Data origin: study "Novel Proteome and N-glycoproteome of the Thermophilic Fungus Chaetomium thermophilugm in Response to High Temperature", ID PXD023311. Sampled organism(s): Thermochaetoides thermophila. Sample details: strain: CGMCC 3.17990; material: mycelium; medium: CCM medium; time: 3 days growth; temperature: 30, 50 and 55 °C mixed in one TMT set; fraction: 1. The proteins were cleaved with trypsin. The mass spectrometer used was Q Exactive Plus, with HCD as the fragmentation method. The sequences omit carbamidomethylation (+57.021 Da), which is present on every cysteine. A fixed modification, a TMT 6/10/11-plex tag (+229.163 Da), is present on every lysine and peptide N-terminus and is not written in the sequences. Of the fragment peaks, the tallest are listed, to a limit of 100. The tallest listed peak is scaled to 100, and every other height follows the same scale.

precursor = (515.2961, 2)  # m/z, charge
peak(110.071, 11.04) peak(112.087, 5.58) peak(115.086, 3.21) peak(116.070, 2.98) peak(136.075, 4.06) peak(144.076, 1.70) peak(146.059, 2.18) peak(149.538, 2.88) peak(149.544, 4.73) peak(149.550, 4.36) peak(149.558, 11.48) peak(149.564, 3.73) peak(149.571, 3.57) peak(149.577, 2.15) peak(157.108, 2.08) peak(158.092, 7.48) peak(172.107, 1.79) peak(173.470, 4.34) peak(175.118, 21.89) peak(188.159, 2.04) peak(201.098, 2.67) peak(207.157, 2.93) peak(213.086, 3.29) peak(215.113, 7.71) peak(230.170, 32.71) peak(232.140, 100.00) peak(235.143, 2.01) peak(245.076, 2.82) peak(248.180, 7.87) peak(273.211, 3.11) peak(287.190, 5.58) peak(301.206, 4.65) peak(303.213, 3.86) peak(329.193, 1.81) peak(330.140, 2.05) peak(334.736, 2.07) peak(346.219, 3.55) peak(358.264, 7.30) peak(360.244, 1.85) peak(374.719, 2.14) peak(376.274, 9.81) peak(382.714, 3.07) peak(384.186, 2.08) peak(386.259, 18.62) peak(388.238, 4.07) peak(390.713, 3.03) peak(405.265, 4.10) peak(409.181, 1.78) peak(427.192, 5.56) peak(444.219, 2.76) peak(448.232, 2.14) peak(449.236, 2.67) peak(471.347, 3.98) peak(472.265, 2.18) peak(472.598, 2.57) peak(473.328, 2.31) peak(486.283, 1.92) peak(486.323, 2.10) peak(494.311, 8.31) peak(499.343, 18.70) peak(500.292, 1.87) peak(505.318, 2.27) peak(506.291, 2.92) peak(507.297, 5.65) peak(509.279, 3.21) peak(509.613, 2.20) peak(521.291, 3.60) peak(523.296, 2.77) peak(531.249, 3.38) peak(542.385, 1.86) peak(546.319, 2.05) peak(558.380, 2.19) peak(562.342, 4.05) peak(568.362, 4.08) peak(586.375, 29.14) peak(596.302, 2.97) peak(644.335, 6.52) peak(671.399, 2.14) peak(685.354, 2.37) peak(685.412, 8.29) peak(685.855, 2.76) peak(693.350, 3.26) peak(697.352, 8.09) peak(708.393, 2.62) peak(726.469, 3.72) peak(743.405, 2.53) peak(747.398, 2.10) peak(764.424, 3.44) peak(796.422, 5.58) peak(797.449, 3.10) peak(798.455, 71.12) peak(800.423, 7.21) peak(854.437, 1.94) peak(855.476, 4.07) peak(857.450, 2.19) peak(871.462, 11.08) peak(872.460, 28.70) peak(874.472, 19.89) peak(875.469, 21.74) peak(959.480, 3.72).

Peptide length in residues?
Number of residues: 8.

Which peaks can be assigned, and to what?
175.12 [y1 +R] | 232.14 [y2 +G] | 444.22 [y4 +PD] | 531.25 [y5 +S] | 644.34 [y6 +I] | 743.41 [y7 +V] | 287.19 [b1 +G] | 386.26 [b2 +V] | 499.34 [b3 +I] | 586.38 [b4 +S] | 798.46 [b6 +PD] | 855.48 [b7 +G] | 157.11 [y1-H2O] | 158.09 [y1-NH3] | 215.11 [y2-NH3] | 330.14 [y3-NH3] | 427.19 [y4-NH3] | 568.36 [b4-H2O] | 358.26 [a2] | 471.35 [a3] | 558.38 [a4] | 506.29 [parent-H2O++] | 213.09 [internal PD] | 112.09 [immonium R-NH3] | 230.17 [intact tag]

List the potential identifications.
GVISPDGR [99%]

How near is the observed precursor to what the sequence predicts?
Calc. m/z 515.2982, error -4.0 ppm.

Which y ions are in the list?
y1, y2, y4, y5, y6 and y7.